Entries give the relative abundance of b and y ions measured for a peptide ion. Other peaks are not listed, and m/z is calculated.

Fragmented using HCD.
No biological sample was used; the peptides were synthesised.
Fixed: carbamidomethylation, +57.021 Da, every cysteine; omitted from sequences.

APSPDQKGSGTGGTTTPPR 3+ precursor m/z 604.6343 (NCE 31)
169.097 32 b2; 175.119 4 y1; 256.129 29 b3; 369.224 38 y3; 470.272 25 y4; 513.746 3 b11++; 571.320 25 y5; 608.818 7 y13++; 672.367 10 y6; 672.847 20 y14++;
729.389 14 y7; 730.360 14 y15++; 770.866 4 b17++; 778.887 100 y16++; 786.410 24 y8; 822.403 78 y17++; 870.929 6 y18++; 944.480 7 y10; 1088.533 11 y12

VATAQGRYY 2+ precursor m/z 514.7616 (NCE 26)
171.113 46 b2; 182.081 7 y1; 272.160 17 b3; 342.693 1 b7++; 343.198 5 b4; 343.666 13 y5++; 345.145 4 y2; 379.185 7 y6++; 424.225 2 b8++; 429.709 29 y7++;
465.227 7 y8++; 471.256 4 b5; 501.246 2 y3; 558.267 49 y4; 684.379 5 b7; 686.326 72 y5; 757.363 48 y6; 847.442 6 b8; 858.410 100 y7; 929.448 29 y8

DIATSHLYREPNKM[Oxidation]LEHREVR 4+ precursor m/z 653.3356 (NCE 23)
175.119 3 y1; 229.118 14 b2; 274.187 9 y2; 300.155 5 b3; 348.699 14 y5++; 593.796 3 b10++; 624.988 4 y14+++; 642.323 9 b11++; 662.683 4 y15+++; 708.369 8 y16+++;
737.380 14 y17+++; 771.062 32 y18+++; 779.718 13 b19+++; 794.741 100 y19+++; 812.741 4 b20+++; 957.973 7 b16++

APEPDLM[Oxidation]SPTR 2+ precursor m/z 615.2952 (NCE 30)
169.097 33 b2; 175.119 3 y1; 298.140 32 b3; 360.689 1 y6++; 373.219 6 y3; 460.251 12 y4; 466.729 64 y8++; 510.219 2 b5; 531.250 2 y9++; 579.777 26 y10++;
607.287 11 y5; 623.304 1 b6; 720.371 11 y6; 835.398 7 y7; 932.451 100 y8; 1061.493 21 y9; 1158.546 2 y10

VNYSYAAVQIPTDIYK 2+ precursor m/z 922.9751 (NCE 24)
147.113 3 y1; 214.119 22 b2; 310.176 14 y2; 377.182 13 b3; 423.260 4 y3; 464.214 9 b4; 538.287 2 y4; 627.277 7 b5; 639.335 2 y5; 691.372 1 y12++;
698.314 12 b6; 736.388 100 y6; 769.352 21 b7; 816.419 7 y14++; 849.472 37 y7; 868.420 20 b8; 977.530 53 y8; 996.479 12 b9; 1076.599 47 y9; 1109.563 22 b10;
1147.636 50 y10; 1218.673 48 y11; 1381.736 18 y12; 1468.768 17 y13; 1535.774 2 b14; 1631.832 5 y14; 1698.837 1 b15

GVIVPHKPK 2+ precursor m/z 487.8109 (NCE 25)
147.113 2 y1; 157.097 8 b2; 244.166 9 y2; 270.181 62 b3; 303.690 12 y5++; 353.224 11 y6++; 369.250 16 b4; 372.261 4 y3; 409.766 21 y7++; 509.319 4 y4;
603.361 1 b6; 606.372 100 y5; 705.441 21 y6; 731.456 6 b7; 818.525 13 y7

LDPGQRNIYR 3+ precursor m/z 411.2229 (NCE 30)
175.119 20 y1; 229.118 9 b2; 338.182 5 y2; 451.266 6 y3; 453.749 17 y7++; 502.275 100 y8++; 559.789 7 y9++

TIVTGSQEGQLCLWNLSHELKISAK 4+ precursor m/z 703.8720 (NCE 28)
147.113 5 y1; 215.139 100 b2; 218.150 2 y2; 305.182 15 y3; 314.207 19 b3; 415.255 9 b4; 418.266 8 y4; 463.277 3 y8++; 472.277 2 b5; 506.793 6 y9++;
546.361 5 y5; 559.309 3 b6; 563.335 5 y10++; 566.971 5 y14+++; 604.666 4 y15+++; 620.356 16 y11++; 659.445 3 y6; 666.359 3 y17+++; 687.367 4 b7; 709.374 2 y18+++;
713.396 35 y12++; 752.060 5 y19+++; 769.938 30 y13++; 781.070 8 y20+++; 800.078 9 y21+++; 816.410 7 b8; 833.760 27 y22+++; 849.953 67 y14++; 866.783 24 y23+++; 873.431 2 b9;
906.495 49 y15++; 925.547 6 y8; 970.525 12 y16++; 999.035 57 y17++; 1001.490 5 b10; 1012.579 8 y9; 1063.557 36 y18++; 1114.574 2 b11; 1125.663 4 y10; 1127.586 9 y19++;
1171.102 4 y20++; 1199.613 23 y21++; 1239.706 6 y11; 1250.137 2 y22++; 1425.785 4 y12

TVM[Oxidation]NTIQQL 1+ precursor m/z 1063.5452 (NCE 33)
132.102 5 y1; 201.123 13 b2; 260.160 20 y2; 348.159 59 b3; 388.219 21 y3; 462.202 38 b4; 563.249 100 b5; 676.333 24 b6; 804.392 9 b7; 932.451 11 b8

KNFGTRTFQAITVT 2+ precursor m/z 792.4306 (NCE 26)
120.066 14 y1; 219.134 9 y2; 540.783 9 b9++; 576.301 40 b10++; 632.844 96 b11++; 683.367 100 b12++; 732.902 93 b13++; 1080.558 17 b9; 1151.596 12 b10; 1264.680 16 b11

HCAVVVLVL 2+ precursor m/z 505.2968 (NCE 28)
132.102 10 y1; 231.170 21 y2; 284.139 2 b5++; 298.097 3 b2; 333.673 19 b6++; 344.254 1 y3; 369.134 2 b3; 390.215 11 b7++; 468.202 10 b4; 567.271 32 b5;
666.339 100 b6; 779.423 93 b7; 878.492 9 b8

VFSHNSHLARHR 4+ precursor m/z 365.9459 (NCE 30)
175.119 33 y1; 312.178 7 y2; 326.704 4 y5++; 376.536 62 y9+++; 383.869 1 b10+++; 395.233 8 y6++; 405.547 34 y10+++; 438.749 25 y7++; 454.569 7 y11+++; 495.771 100 y8++;
539.316 2 y4; 564.300 31 y9++; 575.299 2 b10++; 607.816 24 y10++; 652.400 1 y5

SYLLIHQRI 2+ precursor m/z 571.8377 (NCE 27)
251.103 68 b2; 277.164 9 y4++; 288.203 8 y2; 333.706 11 y5++; 364.187 79 b3; 390.248 26 y6++; 416.262 26 y3; 446.790 48 y7++; 477.271 29 b4; 506.290 12 b8++;
528.322 7 y8++; 553.320 100 y4; 590.355 7 b5; 666.405 84 y5; 727.414 7 b6; 779.489 75 y6; 855.472 2 b7; 892.573 40 y7

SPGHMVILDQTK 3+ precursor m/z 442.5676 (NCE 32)
147.113 12 y1; 185.092 6 b2; 248.160 32 y2; 255.610 6 b5++; 302.669 2 y5++; 305.144 8 b6++; 376.219 22 y3; 379.172 26 b4; 491.246 75 y4; 510.213 33 b5;
542.795 7 y9++; 571.305 8 y10++; 604.330 100 y5; 609.281 46 b6; 619.832 5 y11++; 717.414 49 y6; 722.365 10 b7; 816.483 17 y7; 947.523 12 y8